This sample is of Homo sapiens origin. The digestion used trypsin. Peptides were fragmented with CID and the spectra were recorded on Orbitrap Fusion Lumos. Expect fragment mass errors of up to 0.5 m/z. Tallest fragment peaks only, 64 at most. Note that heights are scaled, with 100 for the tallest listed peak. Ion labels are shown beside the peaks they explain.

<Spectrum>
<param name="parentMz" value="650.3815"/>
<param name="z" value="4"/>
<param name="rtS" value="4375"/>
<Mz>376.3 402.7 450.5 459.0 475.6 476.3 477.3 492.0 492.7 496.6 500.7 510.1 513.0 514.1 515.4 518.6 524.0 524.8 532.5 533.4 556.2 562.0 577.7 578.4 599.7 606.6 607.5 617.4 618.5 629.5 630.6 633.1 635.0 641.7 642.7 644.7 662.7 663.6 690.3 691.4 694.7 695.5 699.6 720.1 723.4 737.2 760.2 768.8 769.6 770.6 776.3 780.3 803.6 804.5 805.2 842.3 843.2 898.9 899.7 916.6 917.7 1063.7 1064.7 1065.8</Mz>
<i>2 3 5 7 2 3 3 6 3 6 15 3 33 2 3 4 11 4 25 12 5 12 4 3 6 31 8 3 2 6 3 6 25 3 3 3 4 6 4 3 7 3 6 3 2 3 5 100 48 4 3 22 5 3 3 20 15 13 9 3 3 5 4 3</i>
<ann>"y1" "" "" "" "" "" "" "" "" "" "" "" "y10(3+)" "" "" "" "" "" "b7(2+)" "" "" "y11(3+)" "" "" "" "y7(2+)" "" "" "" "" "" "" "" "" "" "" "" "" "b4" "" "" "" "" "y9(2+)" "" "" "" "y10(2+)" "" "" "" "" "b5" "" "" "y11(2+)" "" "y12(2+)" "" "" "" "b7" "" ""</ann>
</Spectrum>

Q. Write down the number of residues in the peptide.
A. Its length is 17 residues.

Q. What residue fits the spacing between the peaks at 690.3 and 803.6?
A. Observed 113.3, residue mass 113.1, matched to leucine or isoleucine (L/I).

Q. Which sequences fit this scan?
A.
- FK(+229.16)GQILM(+15.99)PNIGYGSNK(+229.16)K(+229.16)	99%

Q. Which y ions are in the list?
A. y1, y7, y9, y10, y11 and y12.

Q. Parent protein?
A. Large ribosomal subunit protein eL32 (RPL32, P62910), residues 49 to 65.

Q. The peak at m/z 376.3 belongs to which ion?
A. m/z 376.3 = y1; the last residue (K), charge 1+.

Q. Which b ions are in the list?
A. b4, b5 and b7.